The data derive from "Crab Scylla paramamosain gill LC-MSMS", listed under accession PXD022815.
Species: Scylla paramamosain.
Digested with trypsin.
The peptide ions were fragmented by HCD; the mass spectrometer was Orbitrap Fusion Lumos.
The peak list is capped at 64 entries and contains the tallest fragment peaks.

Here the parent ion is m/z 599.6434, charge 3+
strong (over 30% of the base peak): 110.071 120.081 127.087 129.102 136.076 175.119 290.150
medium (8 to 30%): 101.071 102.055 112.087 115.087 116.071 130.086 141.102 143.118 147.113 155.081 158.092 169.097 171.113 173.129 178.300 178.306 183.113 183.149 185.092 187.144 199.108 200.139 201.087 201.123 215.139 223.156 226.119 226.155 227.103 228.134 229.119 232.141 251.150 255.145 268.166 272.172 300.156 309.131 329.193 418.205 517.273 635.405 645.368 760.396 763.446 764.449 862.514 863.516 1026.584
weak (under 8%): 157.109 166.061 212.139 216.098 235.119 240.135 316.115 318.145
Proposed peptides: {"HLSISQELEDKVGEGR": 0.90}
Elemental formula: C75H125N23O28; Calculated monoisotopic mass: 1795.9064 Da; Mass error: +1.1 ppm; Backbone bonds with an ion: 7 of 15; Protein: G-protein-signaling modulator 2 (O3P69_018260, A0AAW0TLV3); Residues: 110-125; Order not fixed by the main ion series: H1-L2, S3-E9, G13-E14
Ion assignments:
Imm-Q 101.071
Imm-E 102.055
Imm-H 110.071
Imm-R-NH3 112.087
y1-H2O 157.109
y1-NH3 158.092
y1 175.119
a2 223.156
y2 232.141
b2 251.150
y4 418.205
y5 517.273
y6 645.368
y7 760.396